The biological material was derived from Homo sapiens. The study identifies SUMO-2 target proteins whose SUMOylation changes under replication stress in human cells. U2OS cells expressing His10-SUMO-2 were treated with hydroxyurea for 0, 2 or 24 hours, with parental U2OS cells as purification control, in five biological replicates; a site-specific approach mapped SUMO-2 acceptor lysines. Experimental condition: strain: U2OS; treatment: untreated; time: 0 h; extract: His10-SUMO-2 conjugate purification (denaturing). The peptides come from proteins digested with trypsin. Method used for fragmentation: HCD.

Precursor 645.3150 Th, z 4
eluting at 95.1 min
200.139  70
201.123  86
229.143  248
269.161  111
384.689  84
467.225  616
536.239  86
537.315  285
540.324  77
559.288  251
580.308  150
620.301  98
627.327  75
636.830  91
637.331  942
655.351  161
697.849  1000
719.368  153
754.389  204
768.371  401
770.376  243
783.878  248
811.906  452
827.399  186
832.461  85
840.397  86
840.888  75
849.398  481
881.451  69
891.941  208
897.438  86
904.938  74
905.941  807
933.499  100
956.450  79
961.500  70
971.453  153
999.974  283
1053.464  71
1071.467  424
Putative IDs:
#1 NLRGVDDGEDIPREMLMGIYER (confidence 0.99)
Modified residues: none
Elemental formula: C108H176N32O37S2
Error: -0.3 ppm
From protein: IQ motif and SEC7 domain-containing protein 1 (IQSEC1, Q6DN90)
Protein positions: 685-706
Organism: Homo sapiens
Precursor neutral mass: 2577.231 Da
Order not fixed by the main ion series: N1-V5, P12-E14, Y20-R22
Peak assignments: 467.225 = y3 +YER; 580.308 = y4 +I; 637.331 = y5 +G; 768.371 = y6 +M; 384.689 = y6^2; 881.451 = y7 +L; 697.849 = y11^2; 754.389 = y12^2 +I; 811.906 = y13^2 +D; 904.938 = y15^2 +GE; 540.324 = b5; 655.351 = b6 +D; 770.376 = b7 +D; 827.399 = b8 +G; 956.450 = b9 +E; 1071.467 = b10 +D; 536.239 = b10^2; 783.878 = b14^2; 849.398 = b15^2 +M; 905.941 = b16^2 +L; 971.453 = b17^2 +M; 999.974 = b18^2 +G; 620.301 = y5-17; 1053.464 = b10-18; 840.397 = b15-18^2; 840.888 = b15-17^2; 200.139 = a2; 627.327 = int. PREML